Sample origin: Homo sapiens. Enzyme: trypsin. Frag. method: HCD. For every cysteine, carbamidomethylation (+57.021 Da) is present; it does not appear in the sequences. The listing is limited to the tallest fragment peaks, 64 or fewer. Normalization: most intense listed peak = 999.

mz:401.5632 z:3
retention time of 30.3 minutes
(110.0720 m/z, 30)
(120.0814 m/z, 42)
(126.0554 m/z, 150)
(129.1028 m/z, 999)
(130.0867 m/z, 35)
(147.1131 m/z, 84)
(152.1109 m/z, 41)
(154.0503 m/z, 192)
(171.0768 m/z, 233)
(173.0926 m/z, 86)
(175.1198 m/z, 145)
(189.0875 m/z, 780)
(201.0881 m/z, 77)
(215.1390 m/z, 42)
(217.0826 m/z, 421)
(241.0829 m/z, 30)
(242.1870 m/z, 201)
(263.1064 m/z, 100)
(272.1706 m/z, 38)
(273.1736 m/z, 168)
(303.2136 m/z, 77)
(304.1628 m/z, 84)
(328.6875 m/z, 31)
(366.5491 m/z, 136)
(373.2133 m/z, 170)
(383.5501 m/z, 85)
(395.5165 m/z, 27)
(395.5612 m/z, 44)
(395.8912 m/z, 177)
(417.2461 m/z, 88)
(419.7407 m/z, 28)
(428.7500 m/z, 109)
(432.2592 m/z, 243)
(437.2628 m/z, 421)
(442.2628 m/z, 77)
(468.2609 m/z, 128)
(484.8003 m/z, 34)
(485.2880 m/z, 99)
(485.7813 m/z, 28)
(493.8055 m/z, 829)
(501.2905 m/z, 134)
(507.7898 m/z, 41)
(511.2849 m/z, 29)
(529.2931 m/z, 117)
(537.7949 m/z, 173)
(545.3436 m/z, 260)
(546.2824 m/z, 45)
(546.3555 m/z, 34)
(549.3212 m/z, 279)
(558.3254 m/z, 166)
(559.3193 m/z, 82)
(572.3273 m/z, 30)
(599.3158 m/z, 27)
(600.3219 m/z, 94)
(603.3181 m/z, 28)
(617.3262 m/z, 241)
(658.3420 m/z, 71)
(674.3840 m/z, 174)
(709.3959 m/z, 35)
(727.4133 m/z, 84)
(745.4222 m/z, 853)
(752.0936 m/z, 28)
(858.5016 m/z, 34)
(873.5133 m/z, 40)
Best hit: SELKAELERK
Probability: 0.99
Alternative assignments: none in contention
Molecular formula: C51H91N15O18; Calculated mass: 1201.6667 Da; Precursor error: +0.9 ppm; Share of listed intensity explained: 73%; Source protein: Cytoplasmic dynein 1 intermediate chain 2 (DYNC1I2, Q13409); Organism: Homo sapiens; Observed mass: 1201.668 Da; Stretches of unproven order: none
Peak assignments: 129.10 -> y1-H2O; 130.09 -> y1-NH3; 147.11 -> y1; 152.11 -> y2++; 173.09 -> int(AE-CO); 189.09 -> a2; 201.09 -> int(AE); 217.08 -> b2; 242.19 -> int(LK); 273.17 -> y4++; 303.21 -> y2; 328.69 -> y5-H2O++; 373.21 -> y6++; 395.56 -> parent-H2O+++; 395.89 -> parent-NH3+++; 428.75 -> y7-NH3++; 432.26 -> y3; 437.26 -> y7++; 484.80 -> y8-H2O++; 485.29 -> y8-NH3++; 493.81 -> y8++; 511.28 -> b5-H2O; 529.29 -> b5; 545.34 -> y4; 549.32 -> y9-H2O++; 558.33 -> y9++; 658.34 -> b6; 674.38 -> y5; 727.41 -> y6-H2O; 745.42 -> y6; 873.51 -> y7